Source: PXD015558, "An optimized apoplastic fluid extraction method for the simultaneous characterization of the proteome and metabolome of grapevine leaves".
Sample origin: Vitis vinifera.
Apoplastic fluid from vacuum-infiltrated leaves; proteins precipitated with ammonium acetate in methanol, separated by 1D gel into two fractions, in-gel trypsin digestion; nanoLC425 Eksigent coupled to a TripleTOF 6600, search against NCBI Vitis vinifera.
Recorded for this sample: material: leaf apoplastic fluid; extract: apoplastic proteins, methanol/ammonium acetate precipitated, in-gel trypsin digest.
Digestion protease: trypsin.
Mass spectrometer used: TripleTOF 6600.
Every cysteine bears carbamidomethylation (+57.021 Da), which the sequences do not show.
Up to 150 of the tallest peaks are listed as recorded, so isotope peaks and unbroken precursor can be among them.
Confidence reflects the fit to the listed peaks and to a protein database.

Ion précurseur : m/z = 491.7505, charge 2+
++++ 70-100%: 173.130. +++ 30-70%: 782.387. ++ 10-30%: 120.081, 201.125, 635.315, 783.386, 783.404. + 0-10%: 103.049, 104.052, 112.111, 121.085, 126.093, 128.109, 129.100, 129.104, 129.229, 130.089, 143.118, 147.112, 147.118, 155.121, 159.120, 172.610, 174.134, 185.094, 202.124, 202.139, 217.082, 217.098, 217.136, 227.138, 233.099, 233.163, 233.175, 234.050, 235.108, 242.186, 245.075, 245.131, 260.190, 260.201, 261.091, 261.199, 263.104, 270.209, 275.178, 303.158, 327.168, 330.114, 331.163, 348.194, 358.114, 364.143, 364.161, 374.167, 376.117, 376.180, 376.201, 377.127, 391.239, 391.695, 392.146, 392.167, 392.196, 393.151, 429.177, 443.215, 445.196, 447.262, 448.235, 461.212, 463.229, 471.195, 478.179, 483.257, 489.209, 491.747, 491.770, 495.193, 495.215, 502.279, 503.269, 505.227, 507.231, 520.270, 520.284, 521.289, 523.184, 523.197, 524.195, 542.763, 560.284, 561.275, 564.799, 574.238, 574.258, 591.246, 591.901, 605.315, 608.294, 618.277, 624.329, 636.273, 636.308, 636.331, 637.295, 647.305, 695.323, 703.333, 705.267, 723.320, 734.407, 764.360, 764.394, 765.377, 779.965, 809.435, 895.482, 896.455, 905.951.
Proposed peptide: SLFDEMLK - confident
Mods: none | Elemental formula: C44H71N9O14S | Calculated monoisotopic mass: 981.4841 Da | Share of listed intensity explained: 82% | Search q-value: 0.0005 | Observed mass: 981.486 Da
Explained peaks: 147.11 [y1 +K] | 260.20 [y2 +L] | 391.24 [y3 +M] | 520.28 [y4 +E] | 635.32 [y5 +D] | 782.39 [y6 +F] | 391.70 [y6++] | 895.48 [y7 +L] | 448.24 [y7++] | 201.13 [b2 +SL] | 348.19 [b3 +F] | 463.23 [b4 +D] | 723.32 [b6 +EM] | 129.10 [y1-H2O] | 130.09 [y1-NH3] | 242.19 [y2-H2O] | 502.28 [y4-H2O] | 503.27 [y4-NH3] | 618.28 [y5-NH3] | 764.36 [y6-H2O] | 765.38 [y6-NH3] | 574.26 [b5-H2O] | 173.13 [a2] | 695.32 [a6] | 491.75 [precursor++] | 217.08 [int. DE-CO] | 217.14 [int. ML-CO] | 233.10 [int. EM-CO] | 235.11 [int. FD-CO] | 245.08 [int. DE] | 245.13 [int. ML] | 261.09 [int. EM] | 263.10 [int. FD] | 358.11 [int. DEM-H2O] | 376.12 [int. DEM] | 392.15 [int. FDE] | 489.21 [int. DEML] | 505.23 [int. LFDE] | 523.20 [int. FDEM] | 104.05 [imm(M)] | 120.08 [imm(F)] | 121.09 [imm(F) isotope] | 174.13 [a2 isotope] | 261.20 [y2 isotope] | 377.13 [int. DEM isotope] | 392.20 [y6++ isotope] | 393.15 [int. FDE isotope] | 521.29 [y4 isotope] | 524.20 [int. FDEM isotope] | 636.31 [y5 isotope] | 783.39 [y6 isotope]